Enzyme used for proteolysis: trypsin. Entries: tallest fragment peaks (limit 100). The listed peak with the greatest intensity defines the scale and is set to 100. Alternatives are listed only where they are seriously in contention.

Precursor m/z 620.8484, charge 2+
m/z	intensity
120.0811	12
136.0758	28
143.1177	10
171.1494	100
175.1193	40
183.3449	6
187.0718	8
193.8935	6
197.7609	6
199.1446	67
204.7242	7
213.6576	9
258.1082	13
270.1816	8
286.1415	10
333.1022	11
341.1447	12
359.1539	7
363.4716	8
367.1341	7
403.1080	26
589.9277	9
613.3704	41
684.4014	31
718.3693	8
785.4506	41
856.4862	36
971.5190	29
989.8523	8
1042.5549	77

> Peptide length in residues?
It has 12 residues.

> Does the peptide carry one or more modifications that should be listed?
No, none.

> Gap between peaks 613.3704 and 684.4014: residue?
Between the peaks lies a gap of 71.0310, matching alanine (A), for which the residue mass is 71.0371.

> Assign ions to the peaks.
a2 = 171.1494; y1 = 175.1193; AD internal = 187.0718; b2 = 199.1446; ADA internal = 258.1082; b3 = 270.1816; VAD internal = 286.1415; ADAT internal = 359.1539; y5 = 613.3704; y6 = 684.4014; y7 = 785.4506; y8 = 856.4862; y9 = 971.5190; y10 = 1042.5549

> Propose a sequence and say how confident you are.
VVADATAPVLER
Confidence in the match: 0.99
Not ruled out: none found